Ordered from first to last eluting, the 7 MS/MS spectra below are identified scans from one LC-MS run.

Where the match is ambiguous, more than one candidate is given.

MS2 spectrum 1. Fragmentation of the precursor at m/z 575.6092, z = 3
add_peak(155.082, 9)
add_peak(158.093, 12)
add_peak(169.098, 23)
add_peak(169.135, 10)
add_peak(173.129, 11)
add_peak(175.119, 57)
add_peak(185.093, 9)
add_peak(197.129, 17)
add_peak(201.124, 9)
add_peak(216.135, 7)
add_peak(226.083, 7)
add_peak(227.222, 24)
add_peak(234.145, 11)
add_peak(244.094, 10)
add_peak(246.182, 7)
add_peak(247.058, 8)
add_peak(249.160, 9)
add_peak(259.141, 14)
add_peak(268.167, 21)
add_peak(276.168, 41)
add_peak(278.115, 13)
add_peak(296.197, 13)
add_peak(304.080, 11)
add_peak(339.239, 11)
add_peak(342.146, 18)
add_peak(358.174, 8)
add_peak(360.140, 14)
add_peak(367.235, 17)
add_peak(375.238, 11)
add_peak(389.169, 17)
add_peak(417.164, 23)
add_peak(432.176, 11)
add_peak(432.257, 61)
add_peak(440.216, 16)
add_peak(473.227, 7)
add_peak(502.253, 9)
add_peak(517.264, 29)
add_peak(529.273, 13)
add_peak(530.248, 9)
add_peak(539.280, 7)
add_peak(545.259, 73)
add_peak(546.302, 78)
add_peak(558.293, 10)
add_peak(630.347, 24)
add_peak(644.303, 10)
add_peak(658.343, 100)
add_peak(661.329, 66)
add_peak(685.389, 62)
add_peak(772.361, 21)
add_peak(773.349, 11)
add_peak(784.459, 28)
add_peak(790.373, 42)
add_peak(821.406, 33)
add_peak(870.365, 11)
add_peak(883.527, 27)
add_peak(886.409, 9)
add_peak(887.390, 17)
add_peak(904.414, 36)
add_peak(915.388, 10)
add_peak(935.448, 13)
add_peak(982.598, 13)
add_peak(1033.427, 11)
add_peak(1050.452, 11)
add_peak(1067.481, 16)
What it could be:
1. KGPC[+45.9877]IIYNEDNGVTR [90%]
Ions assigned: y_1 (175.119), y_2 (276.168), y_3 (375.238), y_4 (432.257), y_5 (546.302), y_6 (661.329), y_7 (790.373), y_8 (904.414), y_9 (1067.481), b_4 (432.176), b_5 (545.259), b_6 (658.343), b_7 (821.406), b_8 (935.448), y_1-NH3 (158.093), y_2-NH3 (259.141), y_5-NH3 (529.273), y_6-NH3 (644.303), y_7-H2O (772.361), y_7-NH3 (773.349), y_8-H2O (886.409), y_8-NH3 (887.390), y_9-NH3 (1050.452), b_2-NH3 (169.098), a_5 (517.264), a_6 (630.347), int(GP) (155.082), int(VT-CO) (173.129), int(VT) (201.124), int(NE-H2O) (226.083), int(NE) (244.094), int(PC[+45.9877]) (247.058), int(YN) (278.115), int(GPC[+45.9877]) (304.080), int(PC[+45.9877]I) (360.140), int(GPC[+45.9877]I) (417.164), int(PC[+45.9877]II) (473.227)

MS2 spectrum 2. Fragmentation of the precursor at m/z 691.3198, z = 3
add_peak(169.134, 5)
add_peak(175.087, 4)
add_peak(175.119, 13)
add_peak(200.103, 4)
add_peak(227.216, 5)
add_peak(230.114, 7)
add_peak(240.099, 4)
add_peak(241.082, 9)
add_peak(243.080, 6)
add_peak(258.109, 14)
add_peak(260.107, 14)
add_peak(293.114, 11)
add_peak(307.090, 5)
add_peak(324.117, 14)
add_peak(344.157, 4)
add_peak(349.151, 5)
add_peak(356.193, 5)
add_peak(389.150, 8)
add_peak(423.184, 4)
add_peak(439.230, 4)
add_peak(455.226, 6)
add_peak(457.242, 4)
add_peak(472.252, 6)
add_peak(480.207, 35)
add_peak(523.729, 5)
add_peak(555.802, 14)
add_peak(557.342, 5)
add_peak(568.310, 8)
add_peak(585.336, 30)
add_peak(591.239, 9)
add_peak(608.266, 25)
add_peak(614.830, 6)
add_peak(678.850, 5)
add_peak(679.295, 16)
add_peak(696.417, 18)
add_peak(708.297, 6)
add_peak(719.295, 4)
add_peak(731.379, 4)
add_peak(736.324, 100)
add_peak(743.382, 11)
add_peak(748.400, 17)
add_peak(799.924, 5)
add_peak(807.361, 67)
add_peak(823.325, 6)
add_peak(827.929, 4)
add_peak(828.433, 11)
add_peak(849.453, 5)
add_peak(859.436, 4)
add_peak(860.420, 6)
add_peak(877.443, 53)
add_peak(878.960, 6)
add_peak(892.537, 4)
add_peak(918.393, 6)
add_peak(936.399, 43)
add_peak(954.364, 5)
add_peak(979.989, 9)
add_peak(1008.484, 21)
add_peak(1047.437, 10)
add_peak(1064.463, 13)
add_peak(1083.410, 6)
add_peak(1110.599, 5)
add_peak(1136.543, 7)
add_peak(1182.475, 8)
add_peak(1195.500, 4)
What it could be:
1. KTQNIYEMQEAGAQGVC[+45.9877]R [90%]
Ions assigned: y_1 (175.119), y_2 (324.117), y_3 (423.184), y_4 (480.207), y_5 (608.266), y_7 (736.324), y_8 (807.361), y_9 (936.399), y_10 (1064.463), y_11 (1195.500), b_4 (472.252), b_5 (585.336), b_6 (748.400), b_7 (877.443), b_7++ (439.230), b_8 (1008.484), b_9 (1136.543), y_2-NH3 (307.090), y_5-NH3 (591.239), y_7-NH3 (719.295), y_9-H2O (918.393), y_10-NH3 (1047.437), y_10-H2O++ (523.729), b_4-NH3 (455.226), b_5-NH3 (568.310), b_6-NH3 (731.379), b_7-H2O (859.436), b_7-NH3 (860.420), a_5 (557.342), a_7 (849.453), int(AQ) (200.103), int(TQ) (230.114), int(QE-H2O) (240.099), int(QE) (258.109), int(MQ) (260.107), int(YE) (293.114), int(TQN) (344.157), int(QNI) (356.193), int(EMQ) (389.150), int(TQNI) (457.242)
Probable second peptide in the scan: RIQVAQPVVEMDGDEMTR (3+, m/z 692.01): b_6 (696.417), y_6 (708.297), y_7 (823.325), b_8 (892.537), y_8 (954.364), y_9 (1083.410), y_10 (1182.475)

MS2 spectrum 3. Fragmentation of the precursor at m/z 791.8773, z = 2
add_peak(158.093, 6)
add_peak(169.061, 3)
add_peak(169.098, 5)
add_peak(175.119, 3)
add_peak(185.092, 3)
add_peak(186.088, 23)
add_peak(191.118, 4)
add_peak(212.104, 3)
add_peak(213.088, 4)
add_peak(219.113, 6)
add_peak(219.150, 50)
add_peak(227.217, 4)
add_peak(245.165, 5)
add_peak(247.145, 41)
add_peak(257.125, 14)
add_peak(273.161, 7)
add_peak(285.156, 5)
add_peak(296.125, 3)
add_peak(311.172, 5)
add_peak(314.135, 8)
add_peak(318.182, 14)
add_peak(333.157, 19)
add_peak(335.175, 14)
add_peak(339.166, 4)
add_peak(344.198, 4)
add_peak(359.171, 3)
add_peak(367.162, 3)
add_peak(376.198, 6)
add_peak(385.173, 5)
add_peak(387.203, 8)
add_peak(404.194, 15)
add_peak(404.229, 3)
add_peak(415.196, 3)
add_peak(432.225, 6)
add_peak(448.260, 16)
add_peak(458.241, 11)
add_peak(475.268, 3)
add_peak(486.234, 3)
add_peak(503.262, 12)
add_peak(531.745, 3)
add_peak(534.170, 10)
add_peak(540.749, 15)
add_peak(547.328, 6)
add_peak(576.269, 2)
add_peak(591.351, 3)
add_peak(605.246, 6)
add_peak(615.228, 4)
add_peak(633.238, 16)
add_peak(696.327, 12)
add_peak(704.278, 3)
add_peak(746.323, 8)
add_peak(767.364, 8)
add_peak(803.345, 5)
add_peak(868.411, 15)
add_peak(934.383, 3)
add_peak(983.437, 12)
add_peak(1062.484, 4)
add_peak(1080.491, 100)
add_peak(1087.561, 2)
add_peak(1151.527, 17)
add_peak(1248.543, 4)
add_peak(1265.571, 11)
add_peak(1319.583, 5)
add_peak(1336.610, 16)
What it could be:
1. VFANAPDTAC[+45.9877]VIGMK [90%]
Ions assigned: y_3 (335.175), y_4 (448.260), y_5 (547.328), y_6 (696.327), y_7 (767.364), y_8 (868.411), y_9 (983.437), y_10 (1080.491), y_10++ (540.749), y_11 (1151.527), y_11++ (576.269), y_12 (1265.571), y_13 (1336.610), b_2 (247.145), b_3 (318.182), b_4 (432.225), b_5 (503.262), y_10-H2O (1062.484), y_10-H2O++ (531.745), y_12-NH3 (1248.543), y_13-NH3 (1319.583), b_4-NH3 (415.196), b_5-NH3 (486.234), a_2 (219.150), a_4 (404.229), a_5 (475.268), int(AN-CO) (158.093), int(AP) (169.098), int(PD-CO) (185.092), int(AN) (186.088), int(FA-CO) (191.118), int(PD) (213.088), int(FA) (219.113), int(ANA) (257.125), int(PDT-H2O) (296.125), int(PDT) (314.135), int(FAN) (333.157), int(APDT) (385.173), int(FANA) (404.194), int(PDTAC[+45.9877]) (534.170), int(PDTAC[+45.9877]V) (633.238)

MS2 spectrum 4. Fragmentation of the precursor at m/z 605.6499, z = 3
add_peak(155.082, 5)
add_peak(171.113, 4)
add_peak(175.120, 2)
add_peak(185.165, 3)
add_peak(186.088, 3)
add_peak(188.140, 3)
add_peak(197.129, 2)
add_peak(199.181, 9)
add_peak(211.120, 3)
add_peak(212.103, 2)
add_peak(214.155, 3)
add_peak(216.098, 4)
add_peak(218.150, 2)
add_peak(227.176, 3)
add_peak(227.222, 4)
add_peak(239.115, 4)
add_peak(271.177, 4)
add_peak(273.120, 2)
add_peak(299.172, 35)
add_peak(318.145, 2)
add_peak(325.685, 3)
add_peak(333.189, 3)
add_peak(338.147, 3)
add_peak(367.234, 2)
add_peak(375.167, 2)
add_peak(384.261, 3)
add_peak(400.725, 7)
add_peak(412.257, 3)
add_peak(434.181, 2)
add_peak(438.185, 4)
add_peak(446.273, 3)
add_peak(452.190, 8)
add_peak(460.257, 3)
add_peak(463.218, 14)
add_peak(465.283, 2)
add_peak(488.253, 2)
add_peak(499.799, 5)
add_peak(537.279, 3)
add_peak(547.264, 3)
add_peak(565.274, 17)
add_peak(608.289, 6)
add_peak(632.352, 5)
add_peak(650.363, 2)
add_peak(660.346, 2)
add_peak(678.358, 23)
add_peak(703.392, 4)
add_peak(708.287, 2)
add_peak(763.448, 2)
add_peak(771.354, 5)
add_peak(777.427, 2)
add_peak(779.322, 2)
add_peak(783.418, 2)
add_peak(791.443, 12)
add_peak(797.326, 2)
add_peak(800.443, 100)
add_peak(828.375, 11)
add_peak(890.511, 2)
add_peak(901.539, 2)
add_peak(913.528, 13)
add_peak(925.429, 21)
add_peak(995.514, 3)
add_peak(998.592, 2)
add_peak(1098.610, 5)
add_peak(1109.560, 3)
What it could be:
1. EAHNIIIVPGYGLC[+45.9877]AAK [90%]
Ions assigned: y_2 (218.150), y_4 (438.185), y_6 (608.289), y_7 (771.354), y_8 (828.375), y_9 (925.429), y_9++ (463.218), b_3 (338.147), b_4 (452.190), b_5 (565.274), b_6 (678.358), b_7 (791.443), b_8 (890.511), y_3-H2O (271.177), b_4-H2O (434.181), b_5-H2O (547.264), b_6-H2O (660.346), a_5 (537.279), a_6 (650.363), a_7 (763.448), int(PGY) (318.145), int(IVPG) (367.234), int(PGYG) (375.167), int(PGYGL) (488.253)
Probable second peptide in the scan: LGQLPAWLGTR (2+, m/z 606.35): b_2 (171.113), y_1 (175.120), b_3 (299.172), y_3 (333.189), b_4 (412.257), y_4 (446.273), y_5 (632.352), y_6 (703.392), y_7 (800.443), y_8 (913.528), y_10 (1098.610)

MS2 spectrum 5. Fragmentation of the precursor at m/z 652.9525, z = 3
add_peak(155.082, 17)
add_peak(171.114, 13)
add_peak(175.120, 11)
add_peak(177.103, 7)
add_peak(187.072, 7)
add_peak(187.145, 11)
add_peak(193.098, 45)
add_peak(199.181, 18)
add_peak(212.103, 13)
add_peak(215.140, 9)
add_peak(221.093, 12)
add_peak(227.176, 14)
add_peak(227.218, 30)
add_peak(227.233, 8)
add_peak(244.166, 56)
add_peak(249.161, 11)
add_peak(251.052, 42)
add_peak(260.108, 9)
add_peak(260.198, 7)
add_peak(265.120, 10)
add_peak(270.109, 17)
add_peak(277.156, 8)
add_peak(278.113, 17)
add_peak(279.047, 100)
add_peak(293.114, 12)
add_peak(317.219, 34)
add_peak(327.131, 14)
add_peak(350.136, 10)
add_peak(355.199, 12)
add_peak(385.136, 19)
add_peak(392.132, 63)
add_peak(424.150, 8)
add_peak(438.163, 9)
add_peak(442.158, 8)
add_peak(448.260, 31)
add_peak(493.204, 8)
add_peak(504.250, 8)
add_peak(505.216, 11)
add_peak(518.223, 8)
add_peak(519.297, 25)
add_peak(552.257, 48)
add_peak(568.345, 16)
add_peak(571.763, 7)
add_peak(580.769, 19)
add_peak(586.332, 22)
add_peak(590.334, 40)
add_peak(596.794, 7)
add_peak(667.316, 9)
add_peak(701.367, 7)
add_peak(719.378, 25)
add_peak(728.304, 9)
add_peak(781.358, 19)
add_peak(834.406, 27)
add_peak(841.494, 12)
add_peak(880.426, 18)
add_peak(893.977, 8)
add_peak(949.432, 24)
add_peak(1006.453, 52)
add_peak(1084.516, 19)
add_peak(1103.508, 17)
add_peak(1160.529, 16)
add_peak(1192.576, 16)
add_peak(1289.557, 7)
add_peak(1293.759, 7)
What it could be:
1. C[+45.9877]ELLYEGPGDDEAAMGIK [90%]
Ions assigned: y_2 (260.198), y_3 (317.219), y_4 (448.260), y_5 (519.297), y_6 (590.334), y_7 (719.378), y_8 (834.406), y_9 (949.432), y_10 (1006.453), y_11 (1103.508), y_11++ (552.257), y_12 (1160.529), y_12++ (580.769), b_2 (279.047), b_3 (392.132), b_4 (505.216), y_7-H2O (701.367), y_12-H2O++ (571.763), a_2 (251.052), int(GP) (155.082), int(GI) (171.114), int(EG) (187.072), int(LL-CO) (199.181), int(GPG) (212.103), int(LL) (227.176), int(LY-CO) (249.161), int(AMG) (260.108), int(YE-CO) (265.120), int(PGD) (270.109), int(LY) (277.156), int(YE) (293.114), int(GPGD) (327.131), int(YEG) (350.136), int(PGDD) (385.136)

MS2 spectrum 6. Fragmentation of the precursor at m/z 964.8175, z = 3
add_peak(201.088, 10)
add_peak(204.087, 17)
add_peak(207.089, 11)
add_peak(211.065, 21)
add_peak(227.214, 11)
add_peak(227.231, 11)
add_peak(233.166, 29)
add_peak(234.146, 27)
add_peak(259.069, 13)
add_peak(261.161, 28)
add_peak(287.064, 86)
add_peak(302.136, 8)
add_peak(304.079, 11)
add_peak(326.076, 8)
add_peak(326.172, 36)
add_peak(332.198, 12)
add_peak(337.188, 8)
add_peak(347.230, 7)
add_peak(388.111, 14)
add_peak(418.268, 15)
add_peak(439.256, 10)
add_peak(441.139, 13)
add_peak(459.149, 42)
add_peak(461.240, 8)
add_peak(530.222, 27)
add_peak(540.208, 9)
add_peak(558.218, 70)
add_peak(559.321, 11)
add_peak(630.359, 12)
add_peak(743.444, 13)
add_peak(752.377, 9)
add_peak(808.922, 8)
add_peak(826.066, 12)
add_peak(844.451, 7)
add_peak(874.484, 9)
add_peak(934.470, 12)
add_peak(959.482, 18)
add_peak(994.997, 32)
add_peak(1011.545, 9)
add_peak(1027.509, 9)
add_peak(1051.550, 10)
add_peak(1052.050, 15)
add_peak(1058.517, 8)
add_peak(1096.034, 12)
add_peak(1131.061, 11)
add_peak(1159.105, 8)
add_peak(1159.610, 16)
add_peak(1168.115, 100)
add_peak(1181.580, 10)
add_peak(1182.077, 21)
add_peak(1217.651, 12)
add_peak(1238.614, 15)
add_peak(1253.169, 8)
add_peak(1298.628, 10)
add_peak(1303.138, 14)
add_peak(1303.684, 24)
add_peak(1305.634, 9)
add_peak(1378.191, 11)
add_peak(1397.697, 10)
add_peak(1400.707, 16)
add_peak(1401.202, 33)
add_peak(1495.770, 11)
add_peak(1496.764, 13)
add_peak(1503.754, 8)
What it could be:
1. HC[+45.9877]TAVPTC[+45.9877]PAELLRPIHEIATEAISK [90%]
Ions assigned: y_2 (234.146), y_3 (347.230), y_4 (418.268), y_21++ (1168.115), y_22++ (1217.651), y_23++ (1253.169), y_24++ (1303.684), y_25++ (1378.191), b_2 (287.064), b_3 (388.111), b_4 (459.149), b_5 (558.218), y_21-H2O++ (1159.105), y_21-NH3++ (1159.610), b_4-H2O (441.139), b_5-H2O (540.208), a_2 (259.069), a_5 (530.222), int(AE) (201.088), int(ATE) (302.136)

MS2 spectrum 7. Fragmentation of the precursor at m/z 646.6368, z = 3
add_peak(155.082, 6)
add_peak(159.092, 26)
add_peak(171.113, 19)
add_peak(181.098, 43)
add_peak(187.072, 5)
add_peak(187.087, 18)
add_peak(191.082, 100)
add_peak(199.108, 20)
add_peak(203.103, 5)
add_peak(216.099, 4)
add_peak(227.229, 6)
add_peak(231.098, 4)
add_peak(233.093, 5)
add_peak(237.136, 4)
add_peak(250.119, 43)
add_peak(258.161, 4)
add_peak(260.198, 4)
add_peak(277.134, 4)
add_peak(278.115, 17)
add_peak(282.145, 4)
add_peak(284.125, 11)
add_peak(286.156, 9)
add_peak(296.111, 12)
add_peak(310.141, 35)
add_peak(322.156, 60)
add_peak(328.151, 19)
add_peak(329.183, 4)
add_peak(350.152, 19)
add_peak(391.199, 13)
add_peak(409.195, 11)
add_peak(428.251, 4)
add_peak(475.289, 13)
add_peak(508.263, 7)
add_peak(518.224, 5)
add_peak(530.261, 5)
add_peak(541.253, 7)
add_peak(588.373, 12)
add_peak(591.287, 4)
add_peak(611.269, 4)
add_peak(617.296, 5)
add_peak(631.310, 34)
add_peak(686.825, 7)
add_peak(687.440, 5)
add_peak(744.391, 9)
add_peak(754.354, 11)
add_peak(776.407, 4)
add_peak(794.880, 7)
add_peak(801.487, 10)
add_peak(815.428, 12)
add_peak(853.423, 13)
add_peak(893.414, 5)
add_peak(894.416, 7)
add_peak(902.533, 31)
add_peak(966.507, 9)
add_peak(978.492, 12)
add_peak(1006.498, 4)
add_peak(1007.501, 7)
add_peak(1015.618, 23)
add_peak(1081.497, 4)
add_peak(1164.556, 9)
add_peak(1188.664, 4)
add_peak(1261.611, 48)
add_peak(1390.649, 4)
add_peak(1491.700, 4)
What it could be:
1. YWPTEPGEYAVHVLC[+45.9877]K [90%]
Ions assigned: y_2 (296.111), y_3 (409.195), y_4 (508.263), y_6 (744.391), y_7 (815.428), y_8 (978.492), y_10 (1164.556), y_11 (1261.611), y_11++ (631.310), y_12 (1390.649), y_13 (1491.700), y_14++ (794.880), b_2 (350.152), y_12-H2O++ (686.825), a_2 (322.156), int(EPG) (284.125), int(PTE-H2O) (310.141), int(PTE) (328.151), int(PGEYA) (518.224), int(PTEPGE) (611.269), int(PGEYAV) (617.296), W immonium (159.092)
Probable second peptide in the scan: NYLTNVISQLK (2+, m/z 646.86): y_2 (260.198), b_2 (278.115), b_3 (391.199), y_4 (475.289), y_5 (588.373), y_6 (687.440), y_7 (801.487), y_8 (902.533), y_9 (1015.618)

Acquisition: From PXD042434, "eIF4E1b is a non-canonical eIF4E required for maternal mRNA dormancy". Taxon: Danio rerio. The study asks how the germline-specific cap-binding protein eIF4E1b stores and represses maternal mRNAs in zebrafish. Interaction partners were identified by anti-GFP immunoprecipitation with mass spectrometry from oocytes and embryos expressing GFP-tagged eIF4E1b or eIF4E1c, with wild-type lysates as bead controls. TMT proteomics of embryo stages and proteomics of mutant gonads were also performed. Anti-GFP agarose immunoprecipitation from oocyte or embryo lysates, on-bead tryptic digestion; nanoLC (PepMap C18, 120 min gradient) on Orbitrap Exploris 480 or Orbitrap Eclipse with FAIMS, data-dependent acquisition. The proteins were cleaved with trypsin. Which fragmentation method? HCD.